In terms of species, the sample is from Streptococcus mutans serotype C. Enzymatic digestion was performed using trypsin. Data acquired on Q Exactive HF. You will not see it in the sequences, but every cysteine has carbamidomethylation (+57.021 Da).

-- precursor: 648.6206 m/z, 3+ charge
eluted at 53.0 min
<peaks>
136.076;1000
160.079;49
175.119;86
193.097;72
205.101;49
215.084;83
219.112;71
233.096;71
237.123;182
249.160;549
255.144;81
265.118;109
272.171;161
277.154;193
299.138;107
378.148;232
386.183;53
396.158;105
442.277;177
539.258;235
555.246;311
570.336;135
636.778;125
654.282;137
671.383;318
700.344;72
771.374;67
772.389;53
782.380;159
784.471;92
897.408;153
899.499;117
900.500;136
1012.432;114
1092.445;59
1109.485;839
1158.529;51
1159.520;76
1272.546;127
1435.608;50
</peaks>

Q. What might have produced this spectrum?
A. LYMTYYPDDKDSYNR, 99%

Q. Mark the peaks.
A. 136.076 Y immonium; 1109.485 y9; 249.160 a2; 555.246 y9²⁺; 539.258 y4; 378.148 internal YMT-H2O; 277.154 b2; 237.123 internal TY-CO; 782.380 y6; 897.408 y7; 654.282 y5; 1272.546 y10; 636.778 y10²⁺; 1012.432 y8; 265.118 internal TY; 396.158 internal YMT; 175.119 y1; 215.084 internal MT-H2O; 233.096 internal MT; 1435.608 y11; 205.101 internal MT-CO
Probable second peptide in the scan: TFHTGGVASNADITQGLPR, 3+, precursor 648.00. Ions: 272.171 y2; 386.183 b3; 442.277 y4; 570.336 y5; 671.383 y6; 700.344 b7; 771.374 b8; 784.471 y7; 899.499 y8